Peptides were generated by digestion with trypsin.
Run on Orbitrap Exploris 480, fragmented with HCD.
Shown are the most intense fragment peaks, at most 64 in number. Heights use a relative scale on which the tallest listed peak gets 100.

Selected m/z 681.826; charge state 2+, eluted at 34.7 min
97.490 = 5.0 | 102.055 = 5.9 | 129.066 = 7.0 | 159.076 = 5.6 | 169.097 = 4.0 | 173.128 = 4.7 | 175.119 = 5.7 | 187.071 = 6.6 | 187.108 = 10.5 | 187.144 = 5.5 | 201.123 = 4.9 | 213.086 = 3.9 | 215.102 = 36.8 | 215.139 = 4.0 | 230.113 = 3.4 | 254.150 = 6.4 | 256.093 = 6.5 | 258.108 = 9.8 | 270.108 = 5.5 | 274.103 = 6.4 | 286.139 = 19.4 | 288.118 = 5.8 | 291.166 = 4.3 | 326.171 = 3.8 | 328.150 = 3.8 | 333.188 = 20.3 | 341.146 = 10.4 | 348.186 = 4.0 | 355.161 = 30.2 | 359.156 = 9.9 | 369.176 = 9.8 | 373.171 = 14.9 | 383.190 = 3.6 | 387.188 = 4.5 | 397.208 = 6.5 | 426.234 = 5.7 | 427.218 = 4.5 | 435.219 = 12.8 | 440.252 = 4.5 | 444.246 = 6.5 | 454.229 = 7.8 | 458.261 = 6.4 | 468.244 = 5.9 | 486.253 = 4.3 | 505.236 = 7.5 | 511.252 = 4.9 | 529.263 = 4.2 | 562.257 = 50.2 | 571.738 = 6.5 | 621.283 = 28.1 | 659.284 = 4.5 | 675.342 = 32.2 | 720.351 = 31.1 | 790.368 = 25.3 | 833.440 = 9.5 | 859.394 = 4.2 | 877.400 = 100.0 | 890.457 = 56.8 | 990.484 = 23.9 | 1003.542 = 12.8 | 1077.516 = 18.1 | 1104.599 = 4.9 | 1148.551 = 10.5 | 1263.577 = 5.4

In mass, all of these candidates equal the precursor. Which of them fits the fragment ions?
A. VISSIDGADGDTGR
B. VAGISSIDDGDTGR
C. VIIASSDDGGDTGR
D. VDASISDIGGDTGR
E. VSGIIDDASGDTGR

Candidate D.

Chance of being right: 99%
Matched peaks:
175.119: y1
333.188: y3
505.236: y5
562.257: y6
675.342: y7
790.368: y8
877.400: y9
990.484: y10
1077.516: y11
1148.551: y12
1263.577: y13
215.102: b2
286.139: b3
373.171: b4
486.253: b5
859.394: y9-H2O
355.161: b4-H2O
468.244: b5-H2O
187.108: a2
458.261: a5
159.076: int(AS)
173.128: int(SI-CO)
187.071: int(DA)
201.123: int(SI)
256.093: int(DAS-H2O)
274.103: int(DAS)
387.188: int(DASI)